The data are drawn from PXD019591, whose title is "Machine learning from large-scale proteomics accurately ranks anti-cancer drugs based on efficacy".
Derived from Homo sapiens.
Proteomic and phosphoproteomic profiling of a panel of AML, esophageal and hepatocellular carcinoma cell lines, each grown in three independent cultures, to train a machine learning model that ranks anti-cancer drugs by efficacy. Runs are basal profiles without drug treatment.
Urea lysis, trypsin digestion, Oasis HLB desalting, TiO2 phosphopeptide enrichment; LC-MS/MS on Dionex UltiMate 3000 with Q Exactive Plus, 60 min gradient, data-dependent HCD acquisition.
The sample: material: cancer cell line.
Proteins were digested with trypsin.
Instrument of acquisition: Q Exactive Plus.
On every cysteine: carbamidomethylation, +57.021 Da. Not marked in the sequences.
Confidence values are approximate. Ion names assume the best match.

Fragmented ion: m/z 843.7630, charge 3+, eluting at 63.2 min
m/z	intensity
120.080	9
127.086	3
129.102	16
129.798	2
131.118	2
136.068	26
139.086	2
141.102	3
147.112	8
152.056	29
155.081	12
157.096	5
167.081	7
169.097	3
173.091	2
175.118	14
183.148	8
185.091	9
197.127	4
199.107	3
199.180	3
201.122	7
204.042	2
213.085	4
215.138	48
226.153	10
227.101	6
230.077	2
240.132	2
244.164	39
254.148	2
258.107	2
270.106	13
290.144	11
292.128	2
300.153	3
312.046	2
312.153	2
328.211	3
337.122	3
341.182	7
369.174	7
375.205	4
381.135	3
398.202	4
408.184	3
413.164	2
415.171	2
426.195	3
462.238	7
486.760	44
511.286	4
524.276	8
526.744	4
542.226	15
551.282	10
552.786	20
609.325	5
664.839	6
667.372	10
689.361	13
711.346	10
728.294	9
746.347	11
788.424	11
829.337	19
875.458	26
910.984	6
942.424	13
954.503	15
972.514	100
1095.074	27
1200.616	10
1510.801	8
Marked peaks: 147.11: y1; 244.16: y2; 375.21: y3; 462.24: y4; 689.36: y6; 788.42: y7; 875.46: y8; 972.51: y9; 486.76: y9²⁺; 1200.62: y11; 1510.80: y15; 300.15: b3; 129.10: y1-H2O; 226.15: y2-H2O; 954.50: y9-H2O; 910.98: y18-H3PO4²⁺; 1095.07: y22-H3PO4²⁺; 215.14: a2; 127.09: internal GP-CO; 155.08: internal GP; 157.10: internal GV; 167.08: internal PS-H2O; 185.09: internal PS; 201.12: internal LS; 213.09: internal PD; 254.15: internal PGV; 270.11: internal GPD; 312.15: internal PDV; 369.17: internal GPDV; 398.20: internal PSVN; 511.29: internal PSVNL
Best match: LEGPDVS[Phospho]LKGPGVDLPSVNLSMPK
Match confidence: near certain, 99%
Elemental formula: C108H182N27O38PS; Calculated mass: 2528.2597 Da; Mass error: +2.9 ppm; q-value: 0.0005; From protein: Neuroblast differentiation-associated protein AHNAK (AHNAK, Q09666); Protein's organism: Homo sapiens; Observed mass: 2528.267 Da